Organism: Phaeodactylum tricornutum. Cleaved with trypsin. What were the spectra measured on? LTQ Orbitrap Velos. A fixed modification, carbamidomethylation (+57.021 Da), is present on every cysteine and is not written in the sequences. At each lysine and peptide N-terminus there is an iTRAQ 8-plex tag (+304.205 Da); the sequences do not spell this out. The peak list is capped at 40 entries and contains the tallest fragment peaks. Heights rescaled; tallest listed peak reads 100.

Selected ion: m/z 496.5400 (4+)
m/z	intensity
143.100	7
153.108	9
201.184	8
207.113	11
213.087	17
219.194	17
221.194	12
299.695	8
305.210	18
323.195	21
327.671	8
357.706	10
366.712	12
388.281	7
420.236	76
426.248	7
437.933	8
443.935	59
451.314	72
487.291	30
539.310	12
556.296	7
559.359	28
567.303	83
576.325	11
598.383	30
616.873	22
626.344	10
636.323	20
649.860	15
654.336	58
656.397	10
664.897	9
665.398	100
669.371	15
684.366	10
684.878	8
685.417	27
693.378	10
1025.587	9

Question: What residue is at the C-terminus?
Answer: Residue: lysine (K).

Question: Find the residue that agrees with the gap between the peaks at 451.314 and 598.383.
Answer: Observed 147.069, residue mass 147.068, matched to phenylalanine (F).

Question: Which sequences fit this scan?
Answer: DFSPDKSFK
Conf.: 99%
Close rivals: none

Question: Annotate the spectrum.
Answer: 213.087 -> int PD, 299.695 -> y2++, 305.210 -> intact tag, 420.236 -> b1, 443.935 -> y6+++, 451.314 -> y1, 539.310 -> a2, 559.359 -> y4++, 567.303 -> b2, 598.383 -> y2, 616.873 -> y5++, 626.344 -> a3, 636.323 -> b3-H2O, 649.860 -> b6++, 654.336 -> b3, 656.397 -> y6-H2O++, 665.398 -> y6++, 684.366 -> b7-H2O++, 685.417 -> y3, 693.378 -> b7++

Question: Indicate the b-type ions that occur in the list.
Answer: b1, b2, b3, b6 and b7.